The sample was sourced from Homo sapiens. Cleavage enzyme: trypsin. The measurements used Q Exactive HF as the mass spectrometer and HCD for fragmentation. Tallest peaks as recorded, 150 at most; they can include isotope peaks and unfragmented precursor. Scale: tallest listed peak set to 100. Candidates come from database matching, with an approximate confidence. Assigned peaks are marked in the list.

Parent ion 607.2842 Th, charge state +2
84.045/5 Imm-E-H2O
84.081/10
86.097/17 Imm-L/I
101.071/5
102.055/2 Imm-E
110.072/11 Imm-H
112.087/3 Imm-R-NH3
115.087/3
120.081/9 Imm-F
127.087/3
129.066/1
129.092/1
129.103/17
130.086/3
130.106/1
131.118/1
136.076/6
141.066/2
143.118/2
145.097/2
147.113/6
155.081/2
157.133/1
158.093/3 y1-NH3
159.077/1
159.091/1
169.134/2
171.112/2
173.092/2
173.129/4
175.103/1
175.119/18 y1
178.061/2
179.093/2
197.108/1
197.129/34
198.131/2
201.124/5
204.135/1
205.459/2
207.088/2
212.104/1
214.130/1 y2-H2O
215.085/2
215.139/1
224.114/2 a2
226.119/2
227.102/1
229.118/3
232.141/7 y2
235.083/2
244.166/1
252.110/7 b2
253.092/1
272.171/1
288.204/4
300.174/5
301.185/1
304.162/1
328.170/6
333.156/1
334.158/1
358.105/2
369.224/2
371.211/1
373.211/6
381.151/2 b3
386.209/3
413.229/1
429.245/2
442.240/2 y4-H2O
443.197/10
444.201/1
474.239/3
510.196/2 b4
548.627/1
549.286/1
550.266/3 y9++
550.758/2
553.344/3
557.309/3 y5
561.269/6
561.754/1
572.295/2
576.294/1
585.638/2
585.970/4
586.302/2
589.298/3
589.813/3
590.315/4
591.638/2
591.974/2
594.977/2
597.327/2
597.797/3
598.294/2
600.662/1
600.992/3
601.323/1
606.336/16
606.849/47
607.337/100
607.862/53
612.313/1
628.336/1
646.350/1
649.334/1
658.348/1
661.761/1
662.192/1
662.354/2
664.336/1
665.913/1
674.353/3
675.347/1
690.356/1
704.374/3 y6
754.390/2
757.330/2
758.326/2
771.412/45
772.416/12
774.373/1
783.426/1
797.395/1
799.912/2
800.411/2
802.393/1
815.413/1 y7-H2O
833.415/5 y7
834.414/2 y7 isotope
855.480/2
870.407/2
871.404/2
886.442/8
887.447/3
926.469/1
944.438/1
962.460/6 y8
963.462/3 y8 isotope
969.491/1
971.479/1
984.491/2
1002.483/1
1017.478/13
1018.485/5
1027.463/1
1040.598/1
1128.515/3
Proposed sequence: [+57.0215]-GHEEFPLDGR
Conf.: 65%
Not ruled out: GH[+57.0215]EEFPLDGR (prob. 20%)
The peaks do not settle the modification site.
Source protein: YLP motif-containing protein 1 (YLPM1, P49750)
Position in protein: 1200-1209
Observed mass: 1212.554 Da